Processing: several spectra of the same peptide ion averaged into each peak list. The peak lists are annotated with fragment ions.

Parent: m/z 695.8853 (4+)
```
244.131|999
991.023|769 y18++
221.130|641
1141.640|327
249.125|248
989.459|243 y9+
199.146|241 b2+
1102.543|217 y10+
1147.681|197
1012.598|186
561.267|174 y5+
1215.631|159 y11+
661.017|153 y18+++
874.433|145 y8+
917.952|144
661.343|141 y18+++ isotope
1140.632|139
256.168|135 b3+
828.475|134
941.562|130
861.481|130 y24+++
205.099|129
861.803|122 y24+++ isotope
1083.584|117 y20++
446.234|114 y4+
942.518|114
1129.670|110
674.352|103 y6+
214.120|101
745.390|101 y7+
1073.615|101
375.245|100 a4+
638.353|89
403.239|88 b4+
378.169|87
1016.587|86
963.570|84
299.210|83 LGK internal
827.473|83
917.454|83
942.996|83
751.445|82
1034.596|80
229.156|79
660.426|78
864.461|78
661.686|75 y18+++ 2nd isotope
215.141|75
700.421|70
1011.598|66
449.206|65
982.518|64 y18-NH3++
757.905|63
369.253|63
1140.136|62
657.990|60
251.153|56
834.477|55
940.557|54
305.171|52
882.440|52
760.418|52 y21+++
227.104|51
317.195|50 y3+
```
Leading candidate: VVGFVLGKPPVSEQKLIDEAIDEAAR
Match probability: 99%
PTMs: none | Molecular formula: C125H206N32O39 | Share of listed intensity explained: 39% | Residues whose order the peaks leave open: G7-K8, P9-K15, A24-R26

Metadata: organism=Escherichia coli. Which fragmentation method? HCD.